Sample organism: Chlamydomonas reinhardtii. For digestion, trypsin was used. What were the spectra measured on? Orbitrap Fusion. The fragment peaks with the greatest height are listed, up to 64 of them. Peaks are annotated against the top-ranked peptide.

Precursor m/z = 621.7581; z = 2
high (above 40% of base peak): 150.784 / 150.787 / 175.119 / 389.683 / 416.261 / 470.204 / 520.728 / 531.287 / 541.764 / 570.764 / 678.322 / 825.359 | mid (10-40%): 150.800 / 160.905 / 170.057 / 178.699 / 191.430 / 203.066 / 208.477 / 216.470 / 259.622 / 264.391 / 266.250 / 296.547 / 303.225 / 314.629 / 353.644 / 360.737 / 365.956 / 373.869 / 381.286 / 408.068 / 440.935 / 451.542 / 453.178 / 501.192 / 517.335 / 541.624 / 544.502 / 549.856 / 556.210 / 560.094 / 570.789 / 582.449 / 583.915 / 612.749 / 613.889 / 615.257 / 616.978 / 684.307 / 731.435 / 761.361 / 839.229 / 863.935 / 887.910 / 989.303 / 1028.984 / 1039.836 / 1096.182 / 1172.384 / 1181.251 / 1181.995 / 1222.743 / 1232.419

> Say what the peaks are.
mz,ion
175.12,y1
416.26,y3
531.29,y4
678.32,y5
825.36,y6
470.20,y7^2+
520.73,y8^2+
203.07,b2
761.36,y6-CH4SO
501.19,b5-CH4SO
612.75,precursor-H2O^2+

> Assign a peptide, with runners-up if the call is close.
SDTNM[Oxidation]M[Oxidation]DQLR 99%

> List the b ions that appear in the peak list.
b2.

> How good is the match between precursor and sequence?
Calculated m/z 621.7581 implies an error of 0.0 ppm.

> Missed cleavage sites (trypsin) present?
Missed cleavages: none.